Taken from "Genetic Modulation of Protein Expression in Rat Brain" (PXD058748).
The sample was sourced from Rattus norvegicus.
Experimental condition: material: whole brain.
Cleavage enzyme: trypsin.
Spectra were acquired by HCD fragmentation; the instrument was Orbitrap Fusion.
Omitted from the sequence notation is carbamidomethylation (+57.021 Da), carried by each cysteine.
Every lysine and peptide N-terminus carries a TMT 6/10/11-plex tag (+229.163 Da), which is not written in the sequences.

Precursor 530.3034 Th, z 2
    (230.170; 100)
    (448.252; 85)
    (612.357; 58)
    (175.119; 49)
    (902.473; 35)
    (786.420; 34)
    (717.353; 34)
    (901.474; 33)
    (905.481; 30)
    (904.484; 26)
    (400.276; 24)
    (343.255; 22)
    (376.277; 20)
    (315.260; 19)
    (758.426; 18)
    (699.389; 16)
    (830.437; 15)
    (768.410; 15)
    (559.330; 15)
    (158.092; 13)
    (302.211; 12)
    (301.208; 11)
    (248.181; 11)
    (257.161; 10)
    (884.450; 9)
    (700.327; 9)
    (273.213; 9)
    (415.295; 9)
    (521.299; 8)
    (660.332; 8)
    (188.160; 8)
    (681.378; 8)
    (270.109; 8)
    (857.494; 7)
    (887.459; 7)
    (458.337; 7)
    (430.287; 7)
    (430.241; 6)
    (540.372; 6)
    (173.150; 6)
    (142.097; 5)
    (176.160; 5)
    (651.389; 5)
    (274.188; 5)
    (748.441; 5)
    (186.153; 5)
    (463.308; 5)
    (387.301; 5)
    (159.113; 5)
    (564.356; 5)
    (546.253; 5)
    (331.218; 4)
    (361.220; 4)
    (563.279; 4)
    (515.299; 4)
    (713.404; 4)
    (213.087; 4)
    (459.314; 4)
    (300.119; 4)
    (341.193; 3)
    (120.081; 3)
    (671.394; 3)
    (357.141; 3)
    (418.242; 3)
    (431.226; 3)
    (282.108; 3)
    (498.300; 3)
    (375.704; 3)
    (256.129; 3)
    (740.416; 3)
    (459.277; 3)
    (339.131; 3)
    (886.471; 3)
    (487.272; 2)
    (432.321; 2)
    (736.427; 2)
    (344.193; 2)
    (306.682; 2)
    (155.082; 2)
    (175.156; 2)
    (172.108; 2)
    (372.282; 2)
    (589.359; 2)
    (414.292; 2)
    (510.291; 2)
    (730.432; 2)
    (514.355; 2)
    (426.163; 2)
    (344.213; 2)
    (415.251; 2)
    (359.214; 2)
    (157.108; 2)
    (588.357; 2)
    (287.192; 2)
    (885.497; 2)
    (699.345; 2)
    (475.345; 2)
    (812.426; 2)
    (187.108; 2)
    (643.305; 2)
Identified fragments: [(175.12, "y1"), (274.19, "y2"), (361.22, "y3"), (448.25, "y4"), (563.28, "y5"), (660.33, "y6"), (717.35, "y7"), (343.26, "b1"), (400.28, "b2"), (612.36, "b4"), (699.39, "b5"), (786.42, "b6"), (885.50, "b7"), (157.11, "y1-H2O"), (158.09, "y1-NH3"), (257.16, "y2-NH3"), (344.19, "y3-NH3"), (430.24, "y4-H2O"), (431.23, "y4-NH3"), (546.25, "y5-NH3"), (643.31, "y6-NH3"), (699.35, "y7-H2O"), (700.33, "y7-NH3"), (681.38, "b5-H2O"), (768.41, "b6-H2O"), (315.26, "a1"), (372.28, "a2"), (671.39, "a5"), (758.43, "a6"), (857.49, "a7"), (521.30, "p-H2O++"), (155.08, "int. GP"), (159.11, "int. SV-CO"), (187.11, "int. SV"), (213.09, "int. PD"), (270.11, "int. GPD"), (282.11, "int. PDS-H2O"), (300.12, "int. PDS"), (357.14, "int. GPDS"), (230.17, "tag ion")]
Proposed sequence: LGPDSSVR
Confidence: 99%
Lower-ranked matches: none
Chemical formula: C42[13C]4H79N12[15N]O15
Intensity explained: 60%
Bonds covered: 7 of 7
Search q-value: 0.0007